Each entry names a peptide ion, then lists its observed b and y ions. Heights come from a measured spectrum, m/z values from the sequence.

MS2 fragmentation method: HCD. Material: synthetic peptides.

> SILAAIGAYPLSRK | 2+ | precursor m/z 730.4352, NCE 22
147.113	2	y1
201.123	11	b2
314.207	16	b3
385.245	19	b4
456.282	43	b5
502.798	3	y9(2+)
538.317	8	y10(2+)
569.366	18	b6
573.835	20	y11(2+)
600.383	33	y5
626.387	6	b7
630.377	35	y12(2+)
697.424	12	b8
763.446	23	y6
834.483	19	y7
860.488	8	b9
891.505	100	y8
1004.589	37	y9
1075.626	19	y10
1146.663	11	y11
1259.747	3	y12

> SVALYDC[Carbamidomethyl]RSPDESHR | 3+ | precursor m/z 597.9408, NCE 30
175.119	5	y1
187.108	23	b2
258.145	15	b3
371.229	2	b4
399.210	2	y3
528.253	8	y4
572.252	32	y9(2+)
629.765	16	y10(2+)
711.297	46	y11(2+)
740.332	2	y6
767.839	27	y12(2+)
803.357	100	y13(2+)
827.364	2	y7

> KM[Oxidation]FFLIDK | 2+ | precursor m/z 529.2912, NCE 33
147.113	61	y1
262.140	100	y2
276.138	11	b2
375.224	34	y3
423.206	5	b3
488.308	21	y4
570.274	17	b4
635.376	18	y5
683.359	37	b5
782.445	60	y6
796.443	12	b6
911.470	14	b7
929.480	31	y7

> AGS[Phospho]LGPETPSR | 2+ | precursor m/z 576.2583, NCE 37
129.066	3	b2
175.119	8	y1
262.151	2	y2
296.064	7	b3
343.677	20	y6(2+)
359.204	27	y3
372.188	3	y7(2+)
460.251	32	y4
589.294	12	y5
686.347	70	y6
743.368	100	y7
856.452	9	y8

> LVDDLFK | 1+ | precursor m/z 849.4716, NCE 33
147.113	21	y1
213.160	44	b2
294.181	61	y2
328.187	16	b3
407.265	25	y3
443.214	100	b4
522.292	24	y4
556.298	16	b5
637.319	26	y5
703.366	2	b6
736.388	8	y6

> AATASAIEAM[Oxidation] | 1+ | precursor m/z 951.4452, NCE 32
143.081	4	b2
166.053	53	y1
237.090	96	y2
244.129	24	b3
315.166	21	b4
366.133	19	y3
402.198	47	b5
473.235	100	b6
586.320	33	b7
637.286	9	y6
715.362	16	b8
786.399	4	b9

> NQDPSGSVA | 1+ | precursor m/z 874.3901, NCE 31
243.109	29	b2
333.177	2	y4
358.136	31	b3
420.209	3	y5
455.188	3	b4
517.262	100	y6
542.221	3	b5
599.242	8	b6
632.289	14	y7
686.274	16	b7
785.342	19	b8

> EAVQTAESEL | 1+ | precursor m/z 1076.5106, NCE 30
201.087	100	b2
300.155	41	b3
348.177	36	y3
428.214	50	b4
477.219	19	y4
529.262	71	b5
600.299	53	b6
729.341	26	b7

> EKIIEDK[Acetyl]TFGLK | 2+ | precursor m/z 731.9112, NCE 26
147.113	12	y1
258.145	28	b2
260.197	4	y2
317.218	14	y3
371.229	81	b3
464.287	10	y4
484.313	20	b4
500.271	2	b8(2+)
546.800	2	y9(2+)
565.334	11	y5
602.316	2	b10(2+)
603.342	4	y10(2+)
613.356	7	b5
658.858	1	b11(2+)
667.390	26	y11(2+)
728.383	8	b6
735.440	23	y6
850.467	34	y7
898.488	2	b7
979.509	77	y8
999.536	2	b8
1092.594	100	y9
1146.604	3	b9
1203.626	3	b10
1205.678	72	y10
1316.710	5	b11

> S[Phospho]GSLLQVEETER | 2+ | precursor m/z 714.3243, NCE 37
175.119	82	y1
312.059	53	b3
405.209	17	y3
425.143	9	b4
534.252	34	y4
602.314	18	y10(2+)
663.294	56	y5
762.363	73	y6
890.421	100	y7
1003.505	77	y8
1116.589	25	y9